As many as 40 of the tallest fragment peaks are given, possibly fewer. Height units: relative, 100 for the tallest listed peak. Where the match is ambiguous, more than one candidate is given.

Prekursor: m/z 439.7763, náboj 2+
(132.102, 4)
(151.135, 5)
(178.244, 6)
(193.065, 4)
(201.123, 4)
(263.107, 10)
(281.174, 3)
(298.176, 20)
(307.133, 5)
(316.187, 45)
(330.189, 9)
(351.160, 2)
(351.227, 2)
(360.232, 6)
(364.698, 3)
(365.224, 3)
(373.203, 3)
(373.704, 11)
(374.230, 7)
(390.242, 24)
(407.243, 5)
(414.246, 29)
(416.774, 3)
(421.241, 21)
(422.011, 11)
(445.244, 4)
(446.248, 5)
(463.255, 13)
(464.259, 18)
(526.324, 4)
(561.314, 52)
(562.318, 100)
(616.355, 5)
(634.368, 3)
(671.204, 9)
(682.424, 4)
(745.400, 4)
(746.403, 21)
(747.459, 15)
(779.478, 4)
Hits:
- VPRPPSLL | fairly confident
Modified residues: none | Formula: C41H71N11O10 | Mass error: -0.6 ppm | Bonds covered: 5 of 7 | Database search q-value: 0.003 | Protein's organism: Homo sapiens | Stretches of unproven order: P4-S6
Ions assigned: 132.102 [y1+]; 365.224 [b7-H2O++]; 374.230 [b7++]; 390.242 [y7++]; 526.324 [y5+]; 616.355 [b6-H2O+]; 634.368 [b6+]; 682.424 [y6+]; 747.459 [b7+]; 779.478 [y7+]

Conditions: The material is from Homo sapiens. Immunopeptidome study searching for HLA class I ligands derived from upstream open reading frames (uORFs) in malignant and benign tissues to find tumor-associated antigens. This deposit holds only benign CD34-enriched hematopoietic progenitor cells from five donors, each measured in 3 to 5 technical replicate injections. Experimental condition: material: CD34-enriched hematopoietic progenitor cells from mobilized blood; clinical group: benign (no hematological malignancy); extract: HLA class I peptides (W6/32 immunoaffinity); method: nano-LC-MS/MS, Orbitrap Fusion Lumos, CID, positive. Undigested sample; no protease applied. MS/MS fragmentation: CID.